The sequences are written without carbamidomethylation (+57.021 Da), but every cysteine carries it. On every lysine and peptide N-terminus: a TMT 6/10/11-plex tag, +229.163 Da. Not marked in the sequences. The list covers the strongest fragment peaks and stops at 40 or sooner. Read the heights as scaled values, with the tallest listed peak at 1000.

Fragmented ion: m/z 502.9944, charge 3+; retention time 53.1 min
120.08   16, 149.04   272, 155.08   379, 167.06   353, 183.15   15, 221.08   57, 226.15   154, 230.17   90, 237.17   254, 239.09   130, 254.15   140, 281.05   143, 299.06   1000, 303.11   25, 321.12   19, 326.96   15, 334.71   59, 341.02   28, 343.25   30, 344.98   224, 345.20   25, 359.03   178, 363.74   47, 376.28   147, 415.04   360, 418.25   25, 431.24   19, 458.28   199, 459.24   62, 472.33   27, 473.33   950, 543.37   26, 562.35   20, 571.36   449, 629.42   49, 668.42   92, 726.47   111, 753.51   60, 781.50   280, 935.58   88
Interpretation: LDIPLPGVPK (almost certain, 99%)
Chemical formula: C66[13C]8H125N13[15N]2O17; Share of listed intensity explained: 51%; Bond coverage: 9 of 9; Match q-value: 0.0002; Order not fixed by the main ion series: none
Marked peaks:
120.08   16 ?, 149.04   272 ?, 155.08   379 int. PG, 167.06   353 ?, 183.15   15 ?, 221.08   57 ?, 226.15   154 ?, 230.17   90 cleaved tag, 237.17   254 y(2)²⁺, 239.09   130 ?, 254.15   140 int. PGV, 281.05   143 ?, 299.06   1000 ?, 303.11   25 ?, 321.12   19 ?, 326.96   15 ?, 334.71   59 ?, 341.02   28 ?, 343.25   30 b(1), 344.98   224 ?, 345.20   25 ?, 359.03   178 ?, 363.74   47 y(5)²⁺, 376.28   147 y(1), 415.04   360 ?, 418.25   25 ?, 431.24   19 ?, 458.28   199 b(2), 459.24   62 ?, 472.33   27 ?, 473.33   950 y(2), 543.37   26 a(3), 562.35   20 ?, 571.36   449 b(3), 629.42   49 y(4), 668.42   92 b(4), 726.47   111 y(5), 753.51   60 a(5), 781.50   280 b(5), 935.58   88 b(7)

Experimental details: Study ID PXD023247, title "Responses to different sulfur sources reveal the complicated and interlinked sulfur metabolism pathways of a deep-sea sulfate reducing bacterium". Derived from Oceanidesulfovibrio marinus. Recorded for this sample: run type: fraction series; strain: CS1; material: cells. The proteins were cleaved with trypsin. Mass spectrometer Q Exactive Plus, fragmentation HCD.